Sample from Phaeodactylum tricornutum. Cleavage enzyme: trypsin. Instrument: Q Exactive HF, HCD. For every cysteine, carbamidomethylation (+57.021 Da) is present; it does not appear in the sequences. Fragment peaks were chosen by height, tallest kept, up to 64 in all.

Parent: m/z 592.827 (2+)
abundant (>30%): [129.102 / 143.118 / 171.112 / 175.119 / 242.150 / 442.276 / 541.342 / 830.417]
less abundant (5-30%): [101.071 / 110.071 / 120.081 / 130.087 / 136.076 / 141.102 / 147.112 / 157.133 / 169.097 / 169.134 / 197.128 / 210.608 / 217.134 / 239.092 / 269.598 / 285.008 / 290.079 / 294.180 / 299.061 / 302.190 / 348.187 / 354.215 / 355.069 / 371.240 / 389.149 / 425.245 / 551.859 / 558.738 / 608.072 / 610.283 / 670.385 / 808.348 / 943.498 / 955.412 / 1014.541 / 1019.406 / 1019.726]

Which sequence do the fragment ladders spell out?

The neutral mass calculated from the precursor m/z 592.827 and charge 2+ is 1183.639 Da.

y series from the C-terminal end, starting value H2O + H+ (19.018):
y1 175.119: +156.101 = R
y3 371.240: +196.121 = perhaps P + V (order unknown)
y4 442.276: +71.036 = A
y5 541.342: +99.066 = V
y6 670.385: +129.043 = E
y7 830.417: +160.032 = C(+57.02)
y8 943.498: +113.081 = L/I
y9 1014.541: +71.043 = A
MH+ exceeds the last y ion by 170.11, corresponding to perhaps A + V, or G + L/I (order unknown)

b series | from N-terminus | start H+ (1.007):
b2 171.112: +170.105 = perhaps A + V, or G + L/I (order unknown)
b3 242.150: +71.038 = A

Sequence with mass gaps: {170.105}ALCEVA{196.121}R. Any L could be I.

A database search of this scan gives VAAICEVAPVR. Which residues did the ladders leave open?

- VA: calculated 170.106, observed 170.105
- PV: calculated 196.121, observed 196.121
Its calculated mass is 1183.638 Da, and the precursor gives 1183.639.

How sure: 99%
Identified fragments:
175.119: y1+
371.240: y3+
442.276: y4+
541.342: y5+
670.385: y6+
830.417: y7+
943.498: y8+
1014.541: y9+
171.112: b2+
242.150: b3+
354.215: y3-NH3+
425.245: y4-NH3+
143.118: a2+
141.102: internal AP-CO
169.097: internal AP
169.134: internal PV-CO
197.128: internal PV
290.079: internal CE
389.149: internal CEV